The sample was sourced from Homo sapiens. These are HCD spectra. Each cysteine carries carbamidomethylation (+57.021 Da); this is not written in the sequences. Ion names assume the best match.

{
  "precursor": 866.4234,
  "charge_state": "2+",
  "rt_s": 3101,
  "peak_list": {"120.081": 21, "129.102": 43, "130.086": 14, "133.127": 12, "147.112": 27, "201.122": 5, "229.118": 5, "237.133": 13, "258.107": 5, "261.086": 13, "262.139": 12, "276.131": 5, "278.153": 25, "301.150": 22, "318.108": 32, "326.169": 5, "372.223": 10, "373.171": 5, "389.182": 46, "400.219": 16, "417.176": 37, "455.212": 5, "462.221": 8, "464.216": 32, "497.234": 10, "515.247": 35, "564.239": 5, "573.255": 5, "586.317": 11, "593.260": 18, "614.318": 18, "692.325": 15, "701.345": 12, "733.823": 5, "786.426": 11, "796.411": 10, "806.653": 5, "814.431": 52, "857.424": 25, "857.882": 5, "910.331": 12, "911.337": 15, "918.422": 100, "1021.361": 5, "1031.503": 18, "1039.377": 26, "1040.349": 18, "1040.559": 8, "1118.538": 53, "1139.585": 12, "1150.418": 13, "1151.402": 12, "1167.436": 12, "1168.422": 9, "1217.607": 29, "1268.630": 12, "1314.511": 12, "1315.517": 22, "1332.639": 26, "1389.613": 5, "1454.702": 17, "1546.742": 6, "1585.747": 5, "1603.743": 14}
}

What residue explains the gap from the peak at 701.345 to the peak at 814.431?
The observed gap, 113.086, agrees with the residue mass of leucine or isoleucine (L/I), 113.084.

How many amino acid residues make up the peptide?
Residues: 16.

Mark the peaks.
147.112 -> y1 +K | 278.153 -> y2 +M | 464.216 -> y4 +GE | 593.260 -> y5 +E | 692.325 -> y6 +V | 918.422 -> y8 +PE | 1031.503 -> y9 +L | 1118.538 -> y10 +S | 1217.607 -> y11 +V | 1332.639 -> y12 +D | 1546.742 -> y14 +DV | 1603.743 -> y15 +G | 301.150 -> b3 +KGD | 400.219 -> b4 +V | 515.247 -> b5 +D | 614.318 -> b6 +V | 701.345 -> b7 +S | 814.431 -> b8 +L | 1139.585 -> b11 +PEV | 1268.630 -> b12 +E | 1454.702 -> b14 +GE | 1585.747 -> b15 +M | 129.102 -> y1-H2O | 130.086 -> y1-NH3 | 389.182 -> y3-H2O | 497.234 -> b5-H2O | 796.411 -> b8-H2O | 372.223 -> a4 | 586.317 -> a6 | 857.424 -> precursor-H2O 2+ | 201.122 -> internal-SL | 229.118 -> internal-EV | 326.169 -> internal-PEV | 455.212 -> internal-PEVE

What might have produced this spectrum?
1) KGDVDVSLPEVEGEMK - 0.99

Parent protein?
Neuroblast differentiation-associated protein AHNAK (AHNAK, Q09666), residues 1338 to 1353.